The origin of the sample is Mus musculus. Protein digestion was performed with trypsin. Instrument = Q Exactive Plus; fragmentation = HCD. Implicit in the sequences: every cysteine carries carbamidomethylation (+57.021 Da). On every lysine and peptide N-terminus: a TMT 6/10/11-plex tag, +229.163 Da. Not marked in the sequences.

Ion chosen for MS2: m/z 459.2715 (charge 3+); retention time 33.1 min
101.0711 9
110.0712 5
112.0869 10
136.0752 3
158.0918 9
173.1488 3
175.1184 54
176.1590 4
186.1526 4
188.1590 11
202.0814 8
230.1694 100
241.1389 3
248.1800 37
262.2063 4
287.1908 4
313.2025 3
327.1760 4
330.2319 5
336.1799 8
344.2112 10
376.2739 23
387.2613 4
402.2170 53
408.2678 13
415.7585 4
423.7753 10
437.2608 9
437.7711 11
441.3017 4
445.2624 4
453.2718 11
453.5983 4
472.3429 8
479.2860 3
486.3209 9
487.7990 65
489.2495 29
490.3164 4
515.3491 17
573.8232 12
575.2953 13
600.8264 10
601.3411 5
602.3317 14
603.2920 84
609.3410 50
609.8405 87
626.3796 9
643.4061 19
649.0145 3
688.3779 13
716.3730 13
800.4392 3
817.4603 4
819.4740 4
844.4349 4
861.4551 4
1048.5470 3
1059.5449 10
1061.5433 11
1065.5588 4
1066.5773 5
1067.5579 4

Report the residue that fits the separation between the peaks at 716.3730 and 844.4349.
The step is 128.0619; glutamine (Q) has residue mass 128.0586 and matches it.

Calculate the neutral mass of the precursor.
Take the m/z, subtract 1.00728, multiply what remains by 3, and you get 1374.793 Da.

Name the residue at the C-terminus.
Arginine, symbol R.

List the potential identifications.
GDSNIQKR [99%]

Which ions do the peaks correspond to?
230.1694 → cleaved tag
603.2920 → b4
487.7990 → y6++
175.1184 → y1
402.2170 → b2
489.2495 → b3
643.4061 → y3-NH3
515.3491 → y2-NH3
716.3730 → b5
575.2953 → a4
688.3779 → a5
453.2718 → precursor-H2O+++
112.0869 → imm(R-NH3)
101.0711 → imm(Q)
158.0918 → y1-NH3
387.2613 → y4++
453.5983 → precursor-NH3+++
287.1908 → b1
844.4349 → b6
479.2860 → y6-NH3++